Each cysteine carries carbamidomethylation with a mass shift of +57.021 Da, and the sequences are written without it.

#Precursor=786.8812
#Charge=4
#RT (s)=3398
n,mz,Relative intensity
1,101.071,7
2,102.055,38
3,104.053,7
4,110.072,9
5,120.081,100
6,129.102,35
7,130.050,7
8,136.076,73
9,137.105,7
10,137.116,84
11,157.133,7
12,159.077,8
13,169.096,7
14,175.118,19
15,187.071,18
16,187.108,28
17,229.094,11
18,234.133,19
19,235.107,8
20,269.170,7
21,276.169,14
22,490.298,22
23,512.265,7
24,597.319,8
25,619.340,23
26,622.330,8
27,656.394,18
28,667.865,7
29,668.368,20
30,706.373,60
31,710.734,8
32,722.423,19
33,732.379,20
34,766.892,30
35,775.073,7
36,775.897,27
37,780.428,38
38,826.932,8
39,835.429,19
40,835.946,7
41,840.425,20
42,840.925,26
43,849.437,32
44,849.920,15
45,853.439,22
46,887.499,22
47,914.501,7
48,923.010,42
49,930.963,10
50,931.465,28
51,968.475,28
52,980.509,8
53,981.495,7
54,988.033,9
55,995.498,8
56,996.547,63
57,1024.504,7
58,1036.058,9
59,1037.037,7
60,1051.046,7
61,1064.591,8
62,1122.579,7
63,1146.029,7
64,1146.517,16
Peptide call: ALSSQHQARIEIESFYEGEDFSETLTR picked at isotope +1 (90%)
Modifications: none
Elemental formula: C136H207N37O49
Matched intensity: 55%
From protein: Endoplasmic reticulum chaperone BiP (HSPA5, P11021)
Taxon: Homo sapiens
Explained peaks:
120.08	imm. F
136.08	imm. Y
706.37	y6
102.06	imm. E
849.44	b15++
766.89	b14-H2O++
968.48	y8
931.47	b16++ isotope
775.90	b14++
840.93	b15-NH3++
619.34	y5
490.30	y4
853.44	y7
732.38	b13++
668.37	b12++ isotope
840.43	b15-H2O++
835.43	y7-H2O
175.12	y1
187.07	internal-EG
276.17	y2
930.96	b16++
110.07	imm. H
235.11	internal-SF
995.50	b17++
159.08	internal-EG-CO
667.87	b12++
1146.03	b20++
157.13	a2
101.07	imm. Q

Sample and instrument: Species sampled: Homo sapiens. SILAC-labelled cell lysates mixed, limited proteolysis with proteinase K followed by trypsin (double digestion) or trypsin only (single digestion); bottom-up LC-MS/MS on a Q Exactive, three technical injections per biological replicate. Sample details: strain: MCF-7; material: cell lysate; method: SILAC, Q Exactive; silac pair: MCF-7 vs MCF-7 control. Cleaved with trypsin. For these spectra the fragmentation method was HCD.